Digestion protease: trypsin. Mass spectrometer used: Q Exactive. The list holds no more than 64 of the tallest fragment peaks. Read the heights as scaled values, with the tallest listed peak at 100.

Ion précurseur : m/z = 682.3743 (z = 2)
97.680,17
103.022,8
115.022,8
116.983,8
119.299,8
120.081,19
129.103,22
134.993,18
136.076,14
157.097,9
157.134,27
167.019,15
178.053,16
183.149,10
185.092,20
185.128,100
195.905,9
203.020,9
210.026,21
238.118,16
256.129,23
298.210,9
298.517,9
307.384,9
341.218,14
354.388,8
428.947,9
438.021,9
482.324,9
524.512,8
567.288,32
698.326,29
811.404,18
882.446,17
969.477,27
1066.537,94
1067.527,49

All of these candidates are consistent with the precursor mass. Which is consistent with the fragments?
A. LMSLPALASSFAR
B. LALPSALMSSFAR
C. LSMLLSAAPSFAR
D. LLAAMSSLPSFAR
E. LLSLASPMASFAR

B: LALPSALMSSFAR. b and y ion matches: 1 for A, 8 for B, 0 for C, 2 for D and 0 for E.

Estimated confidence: very high
Peak identities: b2 at 185.128, y10 at 1066.537, y5 at 567.288, y6 at 698.326, y9 at 969.477, a2 at 157.134, internal-PSA at 256.129, internal-PS at 185.092, imm(F) at 120.081, y7 at 811.404, y8 at 882.446, internal-PSA-H2O at 238.118, b3 at 298.210, internal-PS-CO at 157.097